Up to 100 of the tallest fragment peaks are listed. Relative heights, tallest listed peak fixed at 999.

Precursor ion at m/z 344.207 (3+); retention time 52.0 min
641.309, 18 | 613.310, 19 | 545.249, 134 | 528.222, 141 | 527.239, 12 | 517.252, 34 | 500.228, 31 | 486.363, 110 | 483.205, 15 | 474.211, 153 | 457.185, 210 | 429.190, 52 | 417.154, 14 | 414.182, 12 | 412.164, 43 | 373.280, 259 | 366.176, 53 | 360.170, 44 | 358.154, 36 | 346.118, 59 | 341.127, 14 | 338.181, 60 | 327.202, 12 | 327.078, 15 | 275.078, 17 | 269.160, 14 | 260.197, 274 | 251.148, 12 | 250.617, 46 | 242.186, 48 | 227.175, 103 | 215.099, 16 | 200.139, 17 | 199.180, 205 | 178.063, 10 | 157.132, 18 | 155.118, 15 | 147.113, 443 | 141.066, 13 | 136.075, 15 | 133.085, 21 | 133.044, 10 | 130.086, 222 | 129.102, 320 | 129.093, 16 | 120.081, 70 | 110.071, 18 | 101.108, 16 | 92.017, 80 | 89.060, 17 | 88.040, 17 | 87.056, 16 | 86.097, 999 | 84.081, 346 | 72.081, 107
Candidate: KAC[+57.0215]NALLLK, 99%
Mods: carbamidomethylation on C3
Formula: C45H83N13O12S
Calculated mass: 1029.6005 Da
Share of listed intensity explained: 83%
Bond coverage: 7 of 8
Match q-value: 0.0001
Source protein: Enolase (ENO, A0A509AQ68)
Observed mass: 1029.599 Da
Order not shown by the fragments: K1-A2
Annotated peaks: 147.11 [y1 +K], 260.20 [y2 +L], 373.28 [y3 +L], 486.36 [y4 +L], 200.14 [b2 +KA], 360.17 [b3 +C[+57.0215]], 474.21 [b4 +N], 545.25 [b5 +A], 129.10 [y1-H2O], 130.09 [y1-NH3], 242.19 [y2-H2O], 457.19 [b4-NH3], 527.24 [b5-H2O], 528.22 [b5-NH3], 641.31 [b6-NH3], 101.11 [a1], 517.25 [a5], 199.18 [int. LL-CO], 227.18 [int. LL], 275.08 [int. C[+57.0215]N], 346.12 [int. AC[+57.0215]N], 417.15 [int. AC[+57.0215]NA], 84.08 [imm(K-NH3)], 86.10 [imm(L/I)], 87.06 [imm(N)], 133.04 [imm(C(cam))]

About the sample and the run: The digest was prepared with trypsin. The instrument was Q Exactive Plus.